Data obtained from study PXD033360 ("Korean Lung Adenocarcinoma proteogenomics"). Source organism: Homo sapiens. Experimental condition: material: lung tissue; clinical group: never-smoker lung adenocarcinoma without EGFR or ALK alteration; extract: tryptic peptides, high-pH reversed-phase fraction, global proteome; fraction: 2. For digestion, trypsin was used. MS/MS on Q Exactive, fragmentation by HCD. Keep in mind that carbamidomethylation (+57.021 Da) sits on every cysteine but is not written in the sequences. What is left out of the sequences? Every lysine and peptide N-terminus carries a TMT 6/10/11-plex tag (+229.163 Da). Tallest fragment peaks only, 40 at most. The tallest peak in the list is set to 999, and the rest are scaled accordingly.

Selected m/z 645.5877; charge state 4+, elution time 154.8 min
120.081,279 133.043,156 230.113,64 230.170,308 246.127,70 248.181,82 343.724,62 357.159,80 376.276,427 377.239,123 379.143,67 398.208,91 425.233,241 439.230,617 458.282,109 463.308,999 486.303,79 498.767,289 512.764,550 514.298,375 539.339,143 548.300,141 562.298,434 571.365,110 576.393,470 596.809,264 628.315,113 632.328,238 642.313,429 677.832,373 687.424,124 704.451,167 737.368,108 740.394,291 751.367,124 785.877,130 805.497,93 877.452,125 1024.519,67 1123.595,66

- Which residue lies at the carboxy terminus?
  K (lysine).

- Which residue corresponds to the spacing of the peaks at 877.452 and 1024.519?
  Delta = 147.067; match: phenylalanine (F) (residue mass 147.068).

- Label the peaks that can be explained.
  120.081,imm(F)
133.043,imm(C(cam))
230.113,internal TQ
230.170,whole tag
343.724,y4-H2O 2+
376.276,y1
377.239,b1
379.143,internal CAF
439.230,b5 2+
463.308,y2
486.303,a2
512.764,b6 2+
514.298,b2
562.298,b7 2+
576.393,y3
642.313,b8 2+
677.832,b9 2+
687.424,y4-NH3
704.451,y4
740.394,b4
751.367,b10 2+
805.497,y5
877.452,b5
1024.519,b6
1123.595,b7

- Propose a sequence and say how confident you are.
  FHPEHFVCAFCLTQLSK (99%)